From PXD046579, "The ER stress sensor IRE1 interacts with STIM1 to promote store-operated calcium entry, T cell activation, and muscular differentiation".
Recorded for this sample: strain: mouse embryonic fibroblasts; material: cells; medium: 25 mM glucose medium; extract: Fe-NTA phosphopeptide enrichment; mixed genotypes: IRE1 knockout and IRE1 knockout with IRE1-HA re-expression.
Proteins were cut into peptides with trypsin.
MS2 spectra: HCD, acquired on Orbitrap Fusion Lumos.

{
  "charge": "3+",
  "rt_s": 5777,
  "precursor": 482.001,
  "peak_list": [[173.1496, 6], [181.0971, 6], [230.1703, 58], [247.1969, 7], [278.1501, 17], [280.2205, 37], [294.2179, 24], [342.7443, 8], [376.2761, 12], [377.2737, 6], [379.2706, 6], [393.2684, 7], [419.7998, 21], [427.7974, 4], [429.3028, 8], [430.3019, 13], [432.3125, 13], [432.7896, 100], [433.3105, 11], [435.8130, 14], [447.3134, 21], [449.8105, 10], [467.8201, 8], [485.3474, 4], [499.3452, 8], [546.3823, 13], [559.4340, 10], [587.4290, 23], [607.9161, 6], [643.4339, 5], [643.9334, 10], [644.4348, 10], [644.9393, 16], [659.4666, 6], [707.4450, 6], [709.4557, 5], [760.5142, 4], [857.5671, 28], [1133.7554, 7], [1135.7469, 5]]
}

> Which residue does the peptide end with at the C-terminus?
Lysine, written K.

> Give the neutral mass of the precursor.
The m/z less the proton mass (1.00728), all multiplied by 3, is 1442.981 Da.

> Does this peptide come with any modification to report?
Yes, it bears a TMT 6/10/11-plex tag on the N-terminus, a TMT 6/10/11-plex tag on K1 and a TMT 6/10/11-plex tag on K7.

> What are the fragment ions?
y1+ +K(+229.16) = 376.2761, y2+ +A = 447.3134, y3+ +V = 546.3823, y4+ +L = 659.4666, y5+ +T = 760.5142, y6+ +P = 857.5671, b1+ +(+229.16)-K(+229.16) = 587.4290, b1++ = 294.2179, b2++ +P = 342.7443, b3++ +T = 393.2684, b4++ +L = 449.8105, b5++ +V = 499.3452, y2-H2O+ = 429.3028, a1+ = 559.4340, intact tag = 230.1703

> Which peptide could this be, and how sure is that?
(+229.16)-K(+229.16)PTLVAK(+229.16) (confident)

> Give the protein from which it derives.
Elongation factor 1-delta (Eef1d, P57776), residues 189 to 195.

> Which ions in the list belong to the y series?
y1, y2, y3, y4, y5 and y6.

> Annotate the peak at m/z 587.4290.
The peak at m/z 587.4290 is assigned to b1+, which represents the first residue (K), charge 1+.